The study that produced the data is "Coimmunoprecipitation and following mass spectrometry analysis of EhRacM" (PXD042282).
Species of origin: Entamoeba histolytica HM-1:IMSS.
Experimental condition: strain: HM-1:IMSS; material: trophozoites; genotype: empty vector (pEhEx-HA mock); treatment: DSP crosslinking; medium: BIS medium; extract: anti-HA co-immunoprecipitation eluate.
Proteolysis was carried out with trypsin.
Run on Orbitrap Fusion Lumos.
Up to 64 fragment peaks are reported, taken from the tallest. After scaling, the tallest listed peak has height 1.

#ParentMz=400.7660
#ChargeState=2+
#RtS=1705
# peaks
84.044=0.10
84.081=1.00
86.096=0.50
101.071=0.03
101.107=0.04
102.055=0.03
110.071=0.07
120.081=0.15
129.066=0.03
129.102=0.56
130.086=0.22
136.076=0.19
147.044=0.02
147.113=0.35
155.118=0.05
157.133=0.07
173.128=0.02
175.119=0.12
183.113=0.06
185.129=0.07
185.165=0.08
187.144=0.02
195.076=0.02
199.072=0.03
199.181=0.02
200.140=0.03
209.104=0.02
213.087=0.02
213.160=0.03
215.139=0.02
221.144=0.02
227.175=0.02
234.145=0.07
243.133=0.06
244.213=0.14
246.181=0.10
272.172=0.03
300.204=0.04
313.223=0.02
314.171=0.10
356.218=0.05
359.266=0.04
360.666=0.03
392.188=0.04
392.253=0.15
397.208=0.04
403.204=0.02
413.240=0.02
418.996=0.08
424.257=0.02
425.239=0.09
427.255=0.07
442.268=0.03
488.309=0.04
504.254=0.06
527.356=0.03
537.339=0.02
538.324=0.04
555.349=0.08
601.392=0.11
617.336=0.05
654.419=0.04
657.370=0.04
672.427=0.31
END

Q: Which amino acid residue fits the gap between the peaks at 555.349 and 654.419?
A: The spacing comes out at 99.070. That corresponds to valine (V), residue mass 99.068.

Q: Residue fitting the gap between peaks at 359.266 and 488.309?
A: The difference is 129.043, which corresponds to glutamate (E), residue mass 129.043.

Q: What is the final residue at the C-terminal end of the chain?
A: Lysine, i.e. K.

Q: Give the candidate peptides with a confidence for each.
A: KAIEIVK (0.99)

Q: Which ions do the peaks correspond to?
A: y1 = 147.113, y2 = 246.181, y3 = 359.266, y4 = 488.309, y5 = 601.392, y6 = 672.427, b2 = 200.140, b3 = 313.223, b4 = 442.268, b5 = 555.349, b6 = 654.419, y1-H2O = 129.102, y1-NH3 = 130.086, b2-NH3 = 183.113, b4-H2O = 424.257, b4-NH3 = 425.239, b5-H2O = 537.339, b5-NH3 = 538.324, a1 = 101.107, a5 = 527.356, prec-NH3++ = 392.253, int(AIE) = 314.171, int(IEI) = 356.218, int(AIEI) = 427.255, Imm-E-H2O = 84.044, Imm-K-NH3 = 84.081, Imm-L/I = 86.096, Imm-E = 102.055

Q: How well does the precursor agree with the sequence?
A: The mass error is +0.9 ppm, as the calculated m/z is 400.7656.

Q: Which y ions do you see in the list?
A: y1, y2, y3, y4, y5 and y6.

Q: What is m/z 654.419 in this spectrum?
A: The peak at m/z 654.419 is the ion b6, which here means the first 6 residues (KAIEIV), charge 1+.